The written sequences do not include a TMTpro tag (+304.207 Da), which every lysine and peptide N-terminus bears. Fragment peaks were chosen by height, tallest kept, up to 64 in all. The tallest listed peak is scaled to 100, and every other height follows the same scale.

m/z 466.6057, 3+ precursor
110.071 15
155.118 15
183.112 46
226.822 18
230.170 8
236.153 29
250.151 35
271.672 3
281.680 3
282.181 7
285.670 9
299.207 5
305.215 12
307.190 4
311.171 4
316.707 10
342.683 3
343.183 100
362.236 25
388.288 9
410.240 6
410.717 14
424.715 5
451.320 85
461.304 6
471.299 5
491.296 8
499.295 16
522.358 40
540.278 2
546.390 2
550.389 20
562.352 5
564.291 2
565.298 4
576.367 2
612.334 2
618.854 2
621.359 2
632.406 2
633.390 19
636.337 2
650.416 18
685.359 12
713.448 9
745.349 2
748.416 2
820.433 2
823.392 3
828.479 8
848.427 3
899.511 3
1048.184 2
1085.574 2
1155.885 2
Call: GHADYVK
ID confidence: 0.99
Calculated mass: 1396.7960 Da
Precursor error: -0.5 ppm
Matched intensity: 54%
Bond coverage: 6 of 6
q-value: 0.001
Protein match: Elongation factor Tu (tuf, Q6MJ00)
Protein positions: 84-90
Neutral mass: 1396.795 Da
Specificity: one end was not made by the enzyme
Order taken from the database: none
Fragment ions: b4 2+ (343.183), y1 (451.320), b2 2+ (250.151), b1 (362.236), y2 (550.389), b2 (499.295), Imm-H (110.071), b4 (685.359), tag ion (305.215), y3 (713.448), b3 2+ (285.670), y4 (828.479), b5 2+ (424.715), a2 (471.299), y5 (899.511), b5 (848.427), a5 (820.433)

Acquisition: The protease used was trypsin. The spectra were recorded on Orbitrap Fusion Lumos.